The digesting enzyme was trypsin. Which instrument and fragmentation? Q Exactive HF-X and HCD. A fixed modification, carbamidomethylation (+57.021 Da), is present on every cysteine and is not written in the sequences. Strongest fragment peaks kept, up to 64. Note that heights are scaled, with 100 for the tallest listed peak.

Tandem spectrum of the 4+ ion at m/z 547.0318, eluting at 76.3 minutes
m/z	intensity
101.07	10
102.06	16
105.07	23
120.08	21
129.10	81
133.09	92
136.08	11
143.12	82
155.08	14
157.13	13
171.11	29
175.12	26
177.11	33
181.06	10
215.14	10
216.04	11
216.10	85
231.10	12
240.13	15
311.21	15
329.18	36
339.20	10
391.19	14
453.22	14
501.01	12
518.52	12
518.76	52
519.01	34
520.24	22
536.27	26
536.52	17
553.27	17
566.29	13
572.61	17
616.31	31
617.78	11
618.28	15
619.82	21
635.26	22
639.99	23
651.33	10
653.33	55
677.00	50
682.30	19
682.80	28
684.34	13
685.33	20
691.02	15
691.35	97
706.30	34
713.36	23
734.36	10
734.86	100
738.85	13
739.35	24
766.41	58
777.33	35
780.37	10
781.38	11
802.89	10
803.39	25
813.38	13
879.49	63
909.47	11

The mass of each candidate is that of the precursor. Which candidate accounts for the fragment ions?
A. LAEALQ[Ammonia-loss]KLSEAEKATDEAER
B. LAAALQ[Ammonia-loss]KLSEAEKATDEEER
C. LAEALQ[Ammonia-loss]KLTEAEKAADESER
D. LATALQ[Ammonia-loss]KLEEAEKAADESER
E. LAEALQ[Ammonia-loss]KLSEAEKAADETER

Option D: LATALQ[Ammonia-loss]KLEEAEKAADESER. Ion types: b and y; matched: 2 for A, 2 for B, 10 for C, 14 for D and 2 for E.

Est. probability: 0.85
Peak identities:
ion	m/z
y1+	175.12
y3+	391.19
y4+	520.24
y5+	635.26
y6+	706.30
y7+	777.33
y8++	453.22
y10++	553.27
y11++	617.78
y12++	682.30
y13++	738.85
y14++	802.89
y15+++	572.61
y19+++	691.35
b4-H2O+	339.20
a2+	157.13
int. AEK	329.18
Imm-E	102.06
y11++ iso1	618.28
y12++ iso1	682.80